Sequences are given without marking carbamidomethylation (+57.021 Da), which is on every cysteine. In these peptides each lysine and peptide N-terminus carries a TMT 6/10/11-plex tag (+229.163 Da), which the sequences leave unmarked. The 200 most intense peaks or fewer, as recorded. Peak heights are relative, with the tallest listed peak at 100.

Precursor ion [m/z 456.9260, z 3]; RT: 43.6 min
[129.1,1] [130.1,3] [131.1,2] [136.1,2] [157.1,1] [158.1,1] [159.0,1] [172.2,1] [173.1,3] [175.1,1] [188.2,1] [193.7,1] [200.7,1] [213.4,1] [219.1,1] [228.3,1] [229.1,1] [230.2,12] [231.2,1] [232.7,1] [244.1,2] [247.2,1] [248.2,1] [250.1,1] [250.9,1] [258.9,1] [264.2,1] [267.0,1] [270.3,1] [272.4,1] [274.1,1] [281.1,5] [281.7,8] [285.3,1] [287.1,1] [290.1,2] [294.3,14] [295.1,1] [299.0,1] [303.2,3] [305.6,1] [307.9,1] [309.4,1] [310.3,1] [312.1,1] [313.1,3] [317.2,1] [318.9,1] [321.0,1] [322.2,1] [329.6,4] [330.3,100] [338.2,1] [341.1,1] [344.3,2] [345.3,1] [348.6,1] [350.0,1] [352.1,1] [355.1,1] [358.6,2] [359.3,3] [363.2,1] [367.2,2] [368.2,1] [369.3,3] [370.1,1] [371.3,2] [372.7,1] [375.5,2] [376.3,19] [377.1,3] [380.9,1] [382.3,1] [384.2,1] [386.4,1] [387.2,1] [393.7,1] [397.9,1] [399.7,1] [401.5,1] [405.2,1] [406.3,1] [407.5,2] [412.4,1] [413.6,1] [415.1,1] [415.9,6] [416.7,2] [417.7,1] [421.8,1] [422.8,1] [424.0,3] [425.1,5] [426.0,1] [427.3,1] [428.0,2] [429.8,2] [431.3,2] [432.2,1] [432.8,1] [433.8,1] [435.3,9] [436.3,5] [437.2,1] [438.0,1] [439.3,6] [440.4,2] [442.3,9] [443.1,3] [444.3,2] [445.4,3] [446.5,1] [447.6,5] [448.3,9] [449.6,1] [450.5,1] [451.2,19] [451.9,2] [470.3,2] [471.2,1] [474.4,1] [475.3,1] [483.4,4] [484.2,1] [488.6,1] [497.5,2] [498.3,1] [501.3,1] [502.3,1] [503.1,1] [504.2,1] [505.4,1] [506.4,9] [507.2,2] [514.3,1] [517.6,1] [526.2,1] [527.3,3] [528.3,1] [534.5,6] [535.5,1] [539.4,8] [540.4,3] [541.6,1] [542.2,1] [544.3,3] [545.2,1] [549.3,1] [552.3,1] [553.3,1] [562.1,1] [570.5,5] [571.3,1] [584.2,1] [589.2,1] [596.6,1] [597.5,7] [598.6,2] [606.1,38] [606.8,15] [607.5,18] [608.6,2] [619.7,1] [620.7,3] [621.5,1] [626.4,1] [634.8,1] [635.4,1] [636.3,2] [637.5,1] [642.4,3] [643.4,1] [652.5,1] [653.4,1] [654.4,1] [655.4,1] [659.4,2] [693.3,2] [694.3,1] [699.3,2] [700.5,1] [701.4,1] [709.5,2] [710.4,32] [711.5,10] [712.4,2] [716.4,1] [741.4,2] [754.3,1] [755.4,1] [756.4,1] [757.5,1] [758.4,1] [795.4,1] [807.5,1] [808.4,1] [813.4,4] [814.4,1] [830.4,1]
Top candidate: RTGDGNYK, 99%
Modifications: only the fixed ones
Molecular formula: C53[13C]8H99N15[15N]2O18
Calculated monoisotopic mass: 1367.7563 Da
Intensity explained: 35%
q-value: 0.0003
Protein's organism: Homo sapiens
Residues whose order the peaks leave open: R1-G3, G5-N6
Assignments:
| m/z | ion |
|---|---|
| 330.3 | b4++ |
| 710.4 | y4 |
| 376.3 | y1 |
| 451.2 | precursor-H2O+++ |
| 711.5 | y4 M+1 |
| 539.4 | y2 |
| 415.9 | b6++ |
| 544.3 | b3 |
| 527.3 | b3-NH3 |
| 377.1 | y1 M+1 |
| 540.4 | y2 M+1 |
| 497.5 | b7++ |
| 528.3 | b3-NH3 M+1 |
| 545.2 | b3 M+1 |

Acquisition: Derived from Homo sapiens. The protein sample was treated with trypsin for digestion. Mass spectrometer Orbitrap Fusion, fragmentation CID. Low-resolution MS/MS; allow 0.5 m/z on fragment masses.